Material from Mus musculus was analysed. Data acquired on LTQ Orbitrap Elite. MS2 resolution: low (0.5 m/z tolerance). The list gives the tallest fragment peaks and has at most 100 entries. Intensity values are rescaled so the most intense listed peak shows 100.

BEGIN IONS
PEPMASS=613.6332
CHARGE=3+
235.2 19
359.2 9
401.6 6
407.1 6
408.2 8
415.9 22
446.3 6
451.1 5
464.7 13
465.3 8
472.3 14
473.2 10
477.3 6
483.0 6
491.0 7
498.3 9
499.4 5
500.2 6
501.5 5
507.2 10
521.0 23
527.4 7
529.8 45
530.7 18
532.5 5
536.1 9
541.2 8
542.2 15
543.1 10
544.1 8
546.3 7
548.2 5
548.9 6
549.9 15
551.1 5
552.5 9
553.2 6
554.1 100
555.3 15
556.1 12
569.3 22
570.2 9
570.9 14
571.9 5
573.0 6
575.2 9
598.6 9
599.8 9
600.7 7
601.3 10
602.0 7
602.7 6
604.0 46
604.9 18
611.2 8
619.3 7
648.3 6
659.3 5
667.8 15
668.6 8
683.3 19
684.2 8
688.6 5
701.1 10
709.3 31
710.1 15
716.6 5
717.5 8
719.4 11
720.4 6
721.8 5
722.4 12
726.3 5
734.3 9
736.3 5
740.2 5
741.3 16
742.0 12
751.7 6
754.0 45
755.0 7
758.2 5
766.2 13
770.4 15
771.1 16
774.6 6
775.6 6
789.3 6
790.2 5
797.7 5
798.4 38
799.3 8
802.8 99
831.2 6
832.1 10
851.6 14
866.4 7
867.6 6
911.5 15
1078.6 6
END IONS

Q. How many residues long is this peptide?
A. Residues: 14.

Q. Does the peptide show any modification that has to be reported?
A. Yes. On the peptide: phosphorylation on S3 and oxidation on M12.

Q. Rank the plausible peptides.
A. HPS[+79.9663]REQLIDYLM[+15.9949]LK
P(correct): 0.99
Not ruled out: nothing close

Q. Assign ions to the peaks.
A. {"y3": 407.1, "y5": 683.3, "y6": 798.4, "y7": 911.5, "y11 2+": 719.4, "y12 2+": 802.8, "y13 2+": 851.6, "b2": 235.2, "b7 2+": 464.7, "y12-H3PO4 2+": 754.0, "b4-NH3": 541.2, "b6-H3PO4 2+": 359.2, "b7-H3PO4 2+": 415.9, "b9-H3PO4 2+": 529.8, "b10-H3PO4 2+": 611.2, "b11-H3PO4 2+": 667.8, "b12-H3PO4 2+": 741.3, "y5 M+1": 684.2, "y6 M+1": 799.3}

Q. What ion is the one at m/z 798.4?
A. m/z 798.4 is assigned as y6, that is, the last 6 residues (DYLMLK), charge 1+.

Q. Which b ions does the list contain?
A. b2 and b7.